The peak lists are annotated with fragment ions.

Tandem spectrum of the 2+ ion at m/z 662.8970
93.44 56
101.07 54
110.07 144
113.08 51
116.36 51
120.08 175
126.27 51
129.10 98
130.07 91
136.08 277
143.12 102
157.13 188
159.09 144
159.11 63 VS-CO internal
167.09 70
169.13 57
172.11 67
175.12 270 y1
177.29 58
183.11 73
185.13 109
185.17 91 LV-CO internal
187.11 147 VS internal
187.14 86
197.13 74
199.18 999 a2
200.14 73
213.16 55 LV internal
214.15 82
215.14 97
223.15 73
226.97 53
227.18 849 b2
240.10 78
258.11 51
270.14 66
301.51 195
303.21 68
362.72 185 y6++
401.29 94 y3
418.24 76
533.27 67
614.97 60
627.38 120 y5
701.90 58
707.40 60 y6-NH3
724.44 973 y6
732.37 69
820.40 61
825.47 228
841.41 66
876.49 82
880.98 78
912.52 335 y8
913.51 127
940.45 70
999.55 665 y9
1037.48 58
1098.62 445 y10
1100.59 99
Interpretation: LLVSSTPPELLR (secure)
Mods: none
Mass error: +2.4 ppm
Backbone bonds with an ion: 7 of 11
Source protein: Redoxin domain-containing protein (OGH68_19025, A0ABY6I928)
Residues: 504-515

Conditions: This sample is of Streptomyces peucetius subsp. caesius origin. enzyme=trypsin. Fragmentation by HCD; spectra measured on Q Exactive HF.